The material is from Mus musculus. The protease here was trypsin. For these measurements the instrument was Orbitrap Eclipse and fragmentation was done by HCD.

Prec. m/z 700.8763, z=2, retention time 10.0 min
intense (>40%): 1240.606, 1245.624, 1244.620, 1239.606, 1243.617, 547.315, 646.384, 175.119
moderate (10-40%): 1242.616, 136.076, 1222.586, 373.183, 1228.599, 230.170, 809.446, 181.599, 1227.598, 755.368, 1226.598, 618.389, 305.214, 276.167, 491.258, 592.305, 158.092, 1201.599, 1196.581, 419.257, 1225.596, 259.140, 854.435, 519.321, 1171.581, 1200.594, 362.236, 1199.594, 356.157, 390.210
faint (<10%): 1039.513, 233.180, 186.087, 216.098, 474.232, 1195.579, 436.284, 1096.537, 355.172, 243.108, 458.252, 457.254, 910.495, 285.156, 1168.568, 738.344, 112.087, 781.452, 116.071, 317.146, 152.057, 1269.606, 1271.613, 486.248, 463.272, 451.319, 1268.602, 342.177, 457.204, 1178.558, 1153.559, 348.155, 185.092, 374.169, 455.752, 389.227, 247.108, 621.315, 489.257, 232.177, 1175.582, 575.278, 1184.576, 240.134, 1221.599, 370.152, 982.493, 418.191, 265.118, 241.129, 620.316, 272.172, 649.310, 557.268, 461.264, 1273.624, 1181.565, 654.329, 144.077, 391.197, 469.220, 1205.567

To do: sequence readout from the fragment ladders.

The precursor ion at m/z 700.8763 carries charge 2+, so its neutral mass is 1399.738 Da.

Reading from the C-terminal end, the y series starts at water plus a proton (19.018):
y1 175.119: +156.101 = R
y2 276.167: +101.048 = T
y3 390.210: +114.043 = N
y4 491.258: +101.048 = T
y5 592.305: +101.047 = T
y6 755.368: +163.063 = Y
y7 854.435: +99.067 = V
y8 982.493: +128.058 = Q
y9 1039.513: +57.020 = G
End of the y ladder to MH+: 361.23 = G with the terminal +304.21

b ions, from the N-terminus, starting at a proton (1.007):
b1 362.236: +361.229 = G with the terminal +304.21
b2 419.257: +57.021 = G
b3 547.315: +128.058 = Q
b4 646.384: +99.069 = V
b5 809.446: +163.062 = Y
b6 910.495: +101.049 = T

The matched sequence, (+304.21)-GGQVYTTNTR, has a theoretical mass of 1399.738 Da.

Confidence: 0.99
Peak labels: 175.119 (y1) | 276.167 (y2) | 390.210 (y3) | 491.258 (y4) | 592.305 (y5) | 755.368 (y6) | 854.435 (y7) | 982.493 (y8) | 1039.513 (y9) | 362.236 (b1) | 419.257 (b2) | 547.315 (b3) | 646.384 (b4) | 809.446 (b5) | 910.495 (b6) | 158.092 (y1-NH3) | 259.140 (y2-NH3) | 373.183 (y3-NH3) | 474.232 (y4-NH3) | 575.278 (y5-NH3) | 738.344 (y6-NH3) | 519.321 (a3) | 618.389 (a4) | 781.452 (a5) | 285.156 (internal-GQV) | 317.146 (internal-TTN) | 391.197 (internal-QVY) | 418.191 (internal-TTNT) | 112.087 (imm. R-NH3) | 136.076 (imm. Y) | 305.214 (whole tag)